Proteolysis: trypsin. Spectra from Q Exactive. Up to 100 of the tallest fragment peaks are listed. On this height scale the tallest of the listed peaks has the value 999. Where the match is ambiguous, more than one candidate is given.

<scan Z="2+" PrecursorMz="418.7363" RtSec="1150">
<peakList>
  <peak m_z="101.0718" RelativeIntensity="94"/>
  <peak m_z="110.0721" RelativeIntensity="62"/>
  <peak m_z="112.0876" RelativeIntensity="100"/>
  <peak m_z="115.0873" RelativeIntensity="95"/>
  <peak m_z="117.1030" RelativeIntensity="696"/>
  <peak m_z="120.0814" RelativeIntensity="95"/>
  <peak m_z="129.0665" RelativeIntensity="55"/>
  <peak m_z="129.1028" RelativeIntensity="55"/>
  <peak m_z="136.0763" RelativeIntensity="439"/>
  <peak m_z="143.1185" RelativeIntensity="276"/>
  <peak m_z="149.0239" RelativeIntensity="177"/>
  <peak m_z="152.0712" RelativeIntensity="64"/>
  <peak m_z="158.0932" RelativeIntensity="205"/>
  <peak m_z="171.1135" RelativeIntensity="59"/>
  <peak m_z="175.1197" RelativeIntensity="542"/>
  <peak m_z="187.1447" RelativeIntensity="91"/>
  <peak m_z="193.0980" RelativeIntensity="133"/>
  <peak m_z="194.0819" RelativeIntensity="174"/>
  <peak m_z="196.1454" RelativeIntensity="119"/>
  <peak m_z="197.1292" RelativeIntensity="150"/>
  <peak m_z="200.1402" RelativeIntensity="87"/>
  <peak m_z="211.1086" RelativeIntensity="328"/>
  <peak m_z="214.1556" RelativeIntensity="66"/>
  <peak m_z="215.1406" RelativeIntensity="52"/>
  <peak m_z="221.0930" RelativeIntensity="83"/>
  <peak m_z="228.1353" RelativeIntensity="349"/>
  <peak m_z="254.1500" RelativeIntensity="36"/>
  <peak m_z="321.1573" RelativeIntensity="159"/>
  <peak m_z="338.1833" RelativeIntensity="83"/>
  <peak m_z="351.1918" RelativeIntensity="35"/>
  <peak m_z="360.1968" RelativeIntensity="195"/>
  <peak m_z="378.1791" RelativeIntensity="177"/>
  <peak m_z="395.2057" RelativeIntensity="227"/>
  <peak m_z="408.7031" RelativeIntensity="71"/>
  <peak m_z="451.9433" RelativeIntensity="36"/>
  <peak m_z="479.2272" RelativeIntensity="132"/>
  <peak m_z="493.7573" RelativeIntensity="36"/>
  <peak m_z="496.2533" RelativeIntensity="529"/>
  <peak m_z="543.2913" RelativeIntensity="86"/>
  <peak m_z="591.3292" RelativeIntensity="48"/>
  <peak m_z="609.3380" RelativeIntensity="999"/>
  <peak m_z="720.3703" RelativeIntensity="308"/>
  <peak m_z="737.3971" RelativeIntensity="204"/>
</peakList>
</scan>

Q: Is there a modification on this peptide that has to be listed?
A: Negative.

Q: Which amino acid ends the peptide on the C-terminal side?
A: R, that is, arginine.

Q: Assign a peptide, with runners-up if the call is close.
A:
1. VQLTGYR (prob. 99%)

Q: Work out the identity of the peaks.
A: y5 609.34, y1 175.12, y4 496.25, Y immonium 136.08, b2 228.14, b2-NH3 211.11, y6-NH3 720.37, y3 395.21, y1-NH3 158.09, y6 737.40, y6-H2O^2+ 360.20, y3-NH3 378.18, y2-NH3 321.16, internal-LT-H2O 197.13, internal-GY-CO 193.10, y4-NH3 479.23, R-NH3 immonium 112.09, Q immonium 101.07, internal-LT-CO 187.14, a2 200.14, y2 338.18, internal-GY 221.09, internal-LT 215.14, y5-H2O 591.33

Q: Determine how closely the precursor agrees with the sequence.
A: Calc. m/z 418.7349, error +3.4 ppm.

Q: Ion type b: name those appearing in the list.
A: b2.

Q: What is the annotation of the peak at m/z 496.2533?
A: Peak at m/z 496.2533, assigned y4: the last 4 residues (TGYR), charge 1+.